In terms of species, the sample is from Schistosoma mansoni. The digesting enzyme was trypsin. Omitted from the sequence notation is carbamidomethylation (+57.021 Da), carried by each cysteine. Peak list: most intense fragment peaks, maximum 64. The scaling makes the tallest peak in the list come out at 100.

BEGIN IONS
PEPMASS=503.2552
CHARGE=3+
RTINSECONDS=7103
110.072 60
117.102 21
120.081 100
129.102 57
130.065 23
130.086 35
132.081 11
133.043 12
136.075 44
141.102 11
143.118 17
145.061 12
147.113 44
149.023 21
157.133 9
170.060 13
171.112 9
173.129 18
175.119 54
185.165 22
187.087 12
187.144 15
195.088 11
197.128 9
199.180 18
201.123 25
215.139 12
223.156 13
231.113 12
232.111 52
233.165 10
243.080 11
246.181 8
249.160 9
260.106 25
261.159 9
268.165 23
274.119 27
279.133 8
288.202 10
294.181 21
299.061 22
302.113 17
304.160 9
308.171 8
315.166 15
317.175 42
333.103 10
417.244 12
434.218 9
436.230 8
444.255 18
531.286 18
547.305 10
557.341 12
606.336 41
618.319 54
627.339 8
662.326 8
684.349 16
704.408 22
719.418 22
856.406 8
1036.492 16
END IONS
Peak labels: 147.113 [y1 +K]; 294.181 [y2 +F]; 684.349 [y5 +GWF]; 1036.492 [y9]; 260.106 [b2 +VC]; 129.102 [y1-H2O]; 130.086 [y1-NH3]; 232.111 [a2]; 110.072 [immonium H]; 120.081 [immonium F]; 133.043 [immonium C(cam)]
Best candidate: VCVLGASHGWFFK (0.99)
Mass error: -0.3 ppm
Share of listed intensity explained: 33%
Bond coverage: 5 of 12
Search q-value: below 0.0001